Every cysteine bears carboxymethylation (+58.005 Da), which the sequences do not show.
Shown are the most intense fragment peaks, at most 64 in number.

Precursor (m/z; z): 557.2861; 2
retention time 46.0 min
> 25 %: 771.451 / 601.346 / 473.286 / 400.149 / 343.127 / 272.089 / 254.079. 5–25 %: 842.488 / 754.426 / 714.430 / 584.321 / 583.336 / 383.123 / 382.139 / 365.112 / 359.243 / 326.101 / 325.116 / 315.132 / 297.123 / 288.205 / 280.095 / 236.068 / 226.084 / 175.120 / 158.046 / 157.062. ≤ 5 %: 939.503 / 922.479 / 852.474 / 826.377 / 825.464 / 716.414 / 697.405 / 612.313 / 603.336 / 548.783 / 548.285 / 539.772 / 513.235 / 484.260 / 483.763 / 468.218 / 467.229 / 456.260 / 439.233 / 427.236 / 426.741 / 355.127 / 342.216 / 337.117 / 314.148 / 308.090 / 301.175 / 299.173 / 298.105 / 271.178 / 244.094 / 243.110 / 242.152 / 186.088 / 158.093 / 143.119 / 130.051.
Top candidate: [+27.9949]-ENAGLQNALR
Confidence in the match: strong
Chemical formula: C45H76N16O17; Monoisotopic mass: 1112.5574 Da; Precursor error: +0.2 ppm; Intensity explained: 86%; Species: Mytilus edulis; Measured neutral mass: 1112.558 Da
Annotation: [(175.120, "y1"), (288.205, "y2"), (359.243, "y3"), (473.286, "y4"), (601.346, "y5"), (301.175, "y5++"), (714.430, "y6"), (771.451, "y7"), (842.488, "y8"), (158.046, "b1"), (272.089, "b2"), (343.127, "b3"), (400.149, "b4"), (513.235, "b5"), (826.377, "b8"), (158.093, "y1-NH3"), (271.178, "y2-NH3"), (342.216, "y3-NH3"), (456.260, "y4-NH3"), (584.321, "y5-NH3"), (697.405, "y6-NH3"), (754.426, "y7-NH3"), (825.464, "y8-NH3"), (939.503, "y9-NH3"), (254.079, "b2-H2O"), (325.116, "b3-H2O"), (326.101, "b3-NH3"), (382.139, "b4-H2O"), (383.123, "b4-NH3"), (130.051, "a1"), (244.094, "a2"), (315.132, "a3"), (548.285, "precursor-H2O++"), (186.088, "int. NA"), (242.152, "int. LQ"), (243.110, "int. QN"), (299.173, "int. GLQ"), (314.148, "int. QNA"), (427.236, "int. LQNA"), (548.783, "precursor-H2O++ isotope")]

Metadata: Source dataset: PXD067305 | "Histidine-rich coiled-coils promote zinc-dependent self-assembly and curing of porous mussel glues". The sample analysed here came from Mytilus edulis. Peptides were generated by digestion with trypsin. MS instrument: Orbitrap Fusion.